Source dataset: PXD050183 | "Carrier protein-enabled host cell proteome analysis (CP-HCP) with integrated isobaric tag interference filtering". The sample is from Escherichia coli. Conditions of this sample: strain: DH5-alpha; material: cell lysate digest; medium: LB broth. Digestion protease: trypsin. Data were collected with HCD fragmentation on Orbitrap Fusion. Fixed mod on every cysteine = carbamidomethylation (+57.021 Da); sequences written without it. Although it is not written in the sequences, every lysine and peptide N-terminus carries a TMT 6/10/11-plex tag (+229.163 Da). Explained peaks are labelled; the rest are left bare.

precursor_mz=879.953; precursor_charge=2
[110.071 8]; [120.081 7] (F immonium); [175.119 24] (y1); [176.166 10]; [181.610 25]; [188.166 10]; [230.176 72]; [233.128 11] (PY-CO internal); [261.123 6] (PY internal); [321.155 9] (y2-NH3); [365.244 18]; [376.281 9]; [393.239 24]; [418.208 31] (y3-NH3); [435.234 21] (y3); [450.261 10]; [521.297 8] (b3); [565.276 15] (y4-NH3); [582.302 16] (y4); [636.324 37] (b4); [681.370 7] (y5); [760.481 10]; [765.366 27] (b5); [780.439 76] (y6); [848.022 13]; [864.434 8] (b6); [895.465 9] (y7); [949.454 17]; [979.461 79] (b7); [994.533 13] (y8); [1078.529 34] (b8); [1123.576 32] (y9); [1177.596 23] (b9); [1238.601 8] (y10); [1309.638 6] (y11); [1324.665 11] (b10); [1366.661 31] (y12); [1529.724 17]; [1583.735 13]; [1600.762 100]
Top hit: YGADEVDVVFPYR (prob. 99%)
Mods: only the fixed ones
Molecular formula: C79[13C]4H120N17[15N]O24
Matched intensity: 61%
Backbone bonds with an ion: 11 of 12
Organism: Escherichia coli
Measured neutral mass: 1757.891 Da
Specificity: one end was not made by the enzyme
Order taken from the database: P11-Y12